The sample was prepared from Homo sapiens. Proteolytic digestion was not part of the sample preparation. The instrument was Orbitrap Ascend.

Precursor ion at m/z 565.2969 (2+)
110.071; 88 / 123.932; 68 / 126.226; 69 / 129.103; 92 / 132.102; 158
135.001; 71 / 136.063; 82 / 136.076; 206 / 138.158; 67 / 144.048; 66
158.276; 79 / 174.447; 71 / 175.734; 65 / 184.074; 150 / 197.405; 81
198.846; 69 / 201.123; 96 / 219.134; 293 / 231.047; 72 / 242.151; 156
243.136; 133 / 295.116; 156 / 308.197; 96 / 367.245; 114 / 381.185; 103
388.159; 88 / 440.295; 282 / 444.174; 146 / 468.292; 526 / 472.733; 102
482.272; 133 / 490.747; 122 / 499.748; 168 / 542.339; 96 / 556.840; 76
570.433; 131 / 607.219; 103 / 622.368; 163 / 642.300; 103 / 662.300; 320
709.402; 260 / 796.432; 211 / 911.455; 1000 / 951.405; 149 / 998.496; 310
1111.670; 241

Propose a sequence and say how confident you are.
RPLTPGSSDSL, probability 99%

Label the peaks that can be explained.
y1 = 132.102; y2-18 = 201.123; y2 = 219.134; b3 = 367.245; int. PGSSD = 444.174; b4 = 468.292; b10-18(2+) = 490.747; b10(2+) = 499.748; b6 = 622.368; y7 = 662.300; b7 = 709.402; b8 = 796.432; b9 = 911.455; b10 = 998.496